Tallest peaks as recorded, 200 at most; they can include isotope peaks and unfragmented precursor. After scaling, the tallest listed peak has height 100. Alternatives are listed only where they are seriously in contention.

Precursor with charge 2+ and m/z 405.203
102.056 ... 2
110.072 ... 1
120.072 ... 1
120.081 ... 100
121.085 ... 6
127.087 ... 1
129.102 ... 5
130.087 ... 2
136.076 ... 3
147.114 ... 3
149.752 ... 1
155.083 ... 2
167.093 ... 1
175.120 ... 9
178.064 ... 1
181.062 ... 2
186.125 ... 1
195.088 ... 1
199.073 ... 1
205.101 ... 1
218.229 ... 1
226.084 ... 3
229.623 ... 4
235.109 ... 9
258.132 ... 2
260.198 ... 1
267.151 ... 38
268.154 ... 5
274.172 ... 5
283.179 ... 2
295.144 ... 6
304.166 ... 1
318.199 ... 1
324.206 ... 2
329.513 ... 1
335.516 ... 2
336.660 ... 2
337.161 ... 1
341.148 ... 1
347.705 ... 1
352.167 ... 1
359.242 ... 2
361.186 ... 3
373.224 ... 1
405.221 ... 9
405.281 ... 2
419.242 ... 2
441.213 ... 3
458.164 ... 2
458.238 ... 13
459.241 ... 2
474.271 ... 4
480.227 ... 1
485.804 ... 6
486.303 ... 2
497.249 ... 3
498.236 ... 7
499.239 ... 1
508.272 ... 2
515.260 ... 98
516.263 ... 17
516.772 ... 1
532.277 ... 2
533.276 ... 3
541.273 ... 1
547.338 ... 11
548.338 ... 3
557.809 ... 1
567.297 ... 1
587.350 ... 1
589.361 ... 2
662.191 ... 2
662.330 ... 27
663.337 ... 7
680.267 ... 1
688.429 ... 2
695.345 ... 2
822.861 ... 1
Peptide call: FFGPGER (prob. 0.98)
Modifications: none
Molecular formula: C38H52N10O10
Bond coverage: 6 of 6
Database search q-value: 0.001
Measured neutral mass: 808.391 Da
Specificity: one end was not made by the enzyme
Ions assigned:
102.056	E immonium
120.081	F immonium
121.085	F immonium M+1
127.087	int. GP-CO
155.083	int. GP
175.120	y(1)
229.623	y(4)(2+)
258.132	y(5)(2+)
267.151	a(2)
268.154	a(2) M+1
295.144	b(2)
304.166	y(2)
341.148	int. GPGE
352.167	b(3)
361.186	y(3)
441.213	y(4)-NH3
458.238	y(4)
459.241	y(4) M+1
497.249	y(5)-H2O
498.236	y(5)-NH3
499.239	y(5)-NH3 M+1
515.260	y(5)
516.263	y(5) M+1
662.330	y(6)
663.337	y(6) M+1

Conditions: Derived from Desulfofundulus sp. TPOSR. Recorded for this sample: strain: TPOSR (DSM 110707); genome: GCF_011393055.1; material: cells; treatment: methanol (20 mM) as electron donor; time: mid-exponential phase. The peptides come from proteins digested with trypsin. Fragmentation: HCD; instrument: Orbitrap Exploris 480.